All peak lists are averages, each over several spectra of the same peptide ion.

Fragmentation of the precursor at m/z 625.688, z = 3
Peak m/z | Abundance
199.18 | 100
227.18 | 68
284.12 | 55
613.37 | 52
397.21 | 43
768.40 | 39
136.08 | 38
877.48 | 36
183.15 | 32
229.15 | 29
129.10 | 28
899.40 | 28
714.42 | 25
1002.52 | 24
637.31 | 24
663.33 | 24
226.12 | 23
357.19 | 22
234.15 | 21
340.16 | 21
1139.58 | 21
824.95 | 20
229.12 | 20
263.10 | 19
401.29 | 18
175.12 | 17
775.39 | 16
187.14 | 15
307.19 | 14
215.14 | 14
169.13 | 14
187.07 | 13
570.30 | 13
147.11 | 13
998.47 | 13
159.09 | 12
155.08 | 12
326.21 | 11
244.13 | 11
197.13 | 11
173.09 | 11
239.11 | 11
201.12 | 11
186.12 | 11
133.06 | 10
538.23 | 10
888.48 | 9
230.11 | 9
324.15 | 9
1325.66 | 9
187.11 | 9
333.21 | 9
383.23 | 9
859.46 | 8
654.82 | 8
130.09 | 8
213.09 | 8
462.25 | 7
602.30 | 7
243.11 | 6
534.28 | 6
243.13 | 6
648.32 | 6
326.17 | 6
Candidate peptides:
1. IILPIWHNINAQEVSK	high, 99%
Modifications: none; Elemental formula: C87H139N23O23
Annotated peaks:
147.11 y1
234.15 y2
333.21 y3
462.25 y4
775.39 y7
888.48 y8
1002.52 y9
1139.58 y10
570.30 y10 2+
1325.66 y11
663.33 y11 2+
768.40 y13 2+
824.95 y14 2+
227.18 b2
129.10 y1-H2O
130.09 y1-NH3
654.82 y11-NH3 2+
199.18 a2
534.28 internal-PIWH
648.32 internal-PIWHN
159.09 imm. W

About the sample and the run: This one is from Escherichia coli. Frag. method: HCD.